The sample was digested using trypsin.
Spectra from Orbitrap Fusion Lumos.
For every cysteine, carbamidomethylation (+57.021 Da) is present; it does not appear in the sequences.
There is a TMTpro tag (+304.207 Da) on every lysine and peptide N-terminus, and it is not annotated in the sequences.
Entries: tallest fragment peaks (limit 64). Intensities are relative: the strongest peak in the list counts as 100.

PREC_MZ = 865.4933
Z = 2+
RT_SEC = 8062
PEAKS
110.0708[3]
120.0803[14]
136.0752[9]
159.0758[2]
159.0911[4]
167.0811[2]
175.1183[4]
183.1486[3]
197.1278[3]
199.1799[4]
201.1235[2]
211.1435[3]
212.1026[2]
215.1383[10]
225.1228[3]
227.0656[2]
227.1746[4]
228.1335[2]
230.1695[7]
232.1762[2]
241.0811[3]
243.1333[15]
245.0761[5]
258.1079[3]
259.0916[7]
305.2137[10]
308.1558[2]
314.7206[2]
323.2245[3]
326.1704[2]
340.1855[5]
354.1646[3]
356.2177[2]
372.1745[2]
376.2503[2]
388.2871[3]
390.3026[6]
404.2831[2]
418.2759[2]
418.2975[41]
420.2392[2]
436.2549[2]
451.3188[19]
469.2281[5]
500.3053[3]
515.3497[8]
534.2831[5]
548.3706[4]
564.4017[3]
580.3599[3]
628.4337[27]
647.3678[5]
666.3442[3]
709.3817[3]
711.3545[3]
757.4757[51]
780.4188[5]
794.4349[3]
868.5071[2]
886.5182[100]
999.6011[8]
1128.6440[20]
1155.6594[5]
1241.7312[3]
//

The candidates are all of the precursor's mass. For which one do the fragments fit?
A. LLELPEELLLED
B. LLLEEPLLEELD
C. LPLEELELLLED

C, that is, LPLEELELLLED.

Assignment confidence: 99%
Fragment matches: 418.2975: b1, 515.3497: b2, 628.4337: b3, 757.4757: b4, 886.5182: b5, 999.6011: b6, 1128.6440: b7, 1241.7312: b8, 245.0761: y2-H2O, 868.5071: b5-H2O, 390.3026: a1, 183.1486: int. PL-CO, 199.1799: int. LL-CO, 211.1435: int. PL, 215.1383: int. LE-CO, 225.1228: int. LE-H2O, 227.1746: int. LL, 241.0811: int. EE-H2O, 243.1333: int. LE, 259.0916: int. EE, 340.1855: int. PLE, 354.1646: int. LEE-H2O, 356.2177: int. LEL, 372.1745: int. LEE, 469.2281: int. PLEE, 711.3545: int. PLEELE, 305.2137: intact tag